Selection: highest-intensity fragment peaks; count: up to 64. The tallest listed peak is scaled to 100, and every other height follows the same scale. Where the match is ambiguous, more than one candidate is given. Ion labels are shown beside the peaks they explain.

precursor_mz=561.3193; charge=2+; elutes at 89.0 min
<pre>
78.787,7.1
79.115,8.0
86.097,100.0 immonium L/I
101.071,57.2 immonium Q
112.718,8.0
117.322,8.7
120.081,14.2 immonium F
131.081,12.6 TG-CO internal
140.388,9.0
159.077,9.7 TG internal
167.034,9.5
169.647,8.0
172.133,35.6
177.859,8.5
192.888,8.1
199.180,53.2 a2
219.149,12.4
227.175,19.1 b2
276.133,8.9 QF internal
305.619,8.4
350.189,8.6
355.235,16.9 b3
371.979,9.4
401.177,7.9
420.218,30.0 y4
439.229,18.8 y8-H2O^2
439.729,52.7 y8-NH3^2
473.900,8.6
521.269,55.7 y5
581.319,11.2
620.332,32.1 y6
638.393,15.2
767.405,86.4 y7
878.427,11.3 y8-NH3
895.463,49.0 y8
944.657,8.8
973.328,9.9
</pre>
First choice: LLQFVTGTSR (85%) or another sequence or form (15%)
Elemental formula: C50H84N14O15 | Monoisotopic mass: 1120.6241 Da | Mass error: -0.0 ppm | Share of listed intensity explained: 75% | Precursor neutral mass: 1120.624 Da | Residues whose order the peaks leave open: G7-R10

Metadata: The sample under study is from Homo sapiens. Conditions of this sample: strain: OVCAR5; material: exosomes from cell culture; health: epithelial ovarian cancer; method: Q Exactive LC-MS/MS. Proteolysis was carried out with trypsin. Fragmentation by HCD.